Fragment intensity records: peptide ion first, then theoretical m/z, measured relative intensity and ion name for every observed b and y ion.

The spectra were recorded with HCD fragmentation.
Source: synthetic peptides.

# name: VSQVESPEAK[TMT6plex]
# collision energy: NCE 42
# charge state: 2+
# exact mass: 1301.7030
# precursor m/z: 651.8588
MZ & I(rel) & Annotation \\
187.108 & 8 & b2 \\
315.166 & 27 & b3 \\
376.276 & 42 & y1 \\
380.724 & 2 & y5^2 \\
414.235 & 4 & b4 \\
447.313 & 57 & y2 \\
576.355 & 18 & y3 \\
673.408 & 100 & y4 \\
760.440 & 53 & y5 \\
889.483 & 32 & y6 \\
988.551 & 8 & y7 \\

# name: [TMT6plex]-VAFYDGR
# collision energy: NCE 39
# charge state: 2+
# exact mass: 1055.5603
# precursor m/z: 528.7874
MZ & I(rel) & Annotation \\
175.119 & 11 & y1 \\
232.140 & 100 & y2 \\
329.153 & 1 & y5^2 \\
329.239 & 17 & b1 \\
347.167 & 4 & y3 \\
400.276 & 18 & b2 \\
510.231 & 1 & y4 \\
547.344 & 17 & b3 \\
657.299 & 2 & y5 \\
710.407 & 4 & b4 \\
728.336 & 6 & y6 \\
825.434 & 15 & b5 \\

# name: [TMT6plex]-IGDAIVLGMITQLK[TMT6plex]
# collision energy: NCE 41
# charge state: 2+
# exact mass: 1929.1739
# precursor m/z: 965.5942
MZ & I(rel) & Annotation \\
343.254 & 17 & b1 \\
376.276 & 38 & y1 \\
400.276 & 8 & b2 \\
489.360 & 21 & y2 \\
515.303 & 100 & b3 \\
586.340 & 60 & b4 \\
617.418 & 12 & y3 \\
699.424 & 59 & b5 \\
718.466 & 19 & y4 \\
798.492 & 37 & b6 \\
831.550 & 8 & y5 \\
911.576 & 14 & b7 \\
962.591 & 4 & y6 \\
968.598 & 23 & b8 \\
1019.612 & 12 & y7 \\
1099.638 & 10 & b9 \\
1132.696 & 7 & y8 \\
1212.722 & 4 & b10 \\
1231.765 & 4 & y9 \\
1313.770 & 2 & b11 \\
1344.849 & 1 & y10 \\
1415.886 & 2 & y11 \\
1441.829 & 1 & b12 \\

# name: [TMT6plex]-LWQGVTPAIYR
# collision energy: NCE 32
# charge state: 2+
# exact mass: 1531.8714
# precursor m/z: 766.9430
MZ & I(rel) & Annotation \\
175.119 & 47 & y1 \\
338.182 & 9 & y2 \\
343.254 & 100 & b1 \\
451.266 & 4 & y3 \\
522.303 & 1 & y4 \\
529.334 & 39 & b2 \\
619.356 & 22 & y5 \\
657.392 & 34 & b3 \\
714.414 & 22 & b4 \\
720.404 & 19 & y6 \\
813.482 & 36 & b5 \\
819.472 & 8 & y7 \\
876.494 & 53 & y8 \\
914.530 & 46 & b6 \\
1004.552 & 44 & y9 \\
1082.620 & 27 & b8 \\
1190.632 & 88 & y10 \\
1195.704 & 18 & b9 \\
1358.767 & 12 & b10 \\

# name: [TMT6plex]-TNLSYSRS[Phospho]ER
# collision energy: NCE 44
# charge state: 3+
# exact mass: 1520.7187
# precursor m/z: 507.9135
MZ & I(rel) & Annotation \\
175.119 & 75 & y1 \\
304.162 & 18 & y2 \\
331.218 & 27 & b1 \\
445.261 & 100 & b2 \\
526.290 & 6 & b7^2 \\
558.345 & 35 & b3 \\
645.377 & 23 & b4 \\
895.472 & 3 & b6 \\